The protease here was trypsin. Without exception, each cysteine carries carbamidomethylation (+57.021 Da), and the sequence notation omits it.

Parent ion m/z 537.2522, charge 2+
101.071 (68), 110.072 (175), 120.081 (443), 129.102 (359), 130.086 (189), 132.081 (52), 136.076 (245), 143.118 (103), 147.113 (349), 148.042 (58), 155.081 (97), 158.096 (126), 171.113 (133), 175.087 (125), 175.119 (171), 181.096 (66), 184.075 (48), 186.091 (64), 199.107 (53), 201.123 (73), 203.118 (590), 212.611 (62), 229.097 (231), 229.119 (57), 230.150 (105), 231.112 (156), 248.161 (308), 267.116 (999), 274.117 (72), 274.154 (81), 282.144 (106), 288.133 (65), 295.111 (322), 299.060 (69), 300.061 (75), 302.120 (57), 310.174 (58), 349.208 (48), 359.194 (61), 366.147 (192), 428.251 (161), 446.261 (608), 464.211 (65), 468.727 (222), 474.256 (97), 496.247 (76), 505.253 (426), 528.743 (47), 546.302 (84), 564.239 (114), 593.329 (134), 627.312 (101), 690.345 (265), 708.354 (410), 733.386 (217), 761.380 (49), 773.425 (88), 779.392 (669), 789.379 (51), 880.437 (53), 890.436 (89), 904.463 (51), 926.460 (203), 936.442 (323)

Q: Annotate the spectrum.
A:
* 147.113 = y1 +K
* 248.161 = y2 +T
* 349.208 = y3 +T
* 446.261 = y4 +P
* 593.329 = y5 +F
* 708.354 = y6 +S[Formyl]
* 779.392 = y7 +A
* 926.460 = y8 +F
* 295.111 = b2 +M[Oxidation]F
* 366.147 = b3 +A
* 129.102 = y1-H2O
* 130.086 = y1-NH3
* 230.150 = y2-H2O
* 428.251 = y4-H2O
* 690.345 = y6-H2O
* 761.380 = y7-H2O
* 231.112 = b2-CH4SO
* 267.116 = a2
* 505.253 = prec-CH4SO++
* 528.743 = prec-NH3++
* 171.113 = internal-PT-CO
* 181.096 = internal-PT-H2O
* 199.107 = internal-PT
* 120.081 = immonium F

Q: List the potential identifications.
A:
#1 M[Oxidation]FAS[Formyl]FPTTK (90%)

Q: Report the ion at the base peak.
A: At m/z 267.116 the ion is a2, which denotes the first 2 residues (MF), charge 1+, minus CO.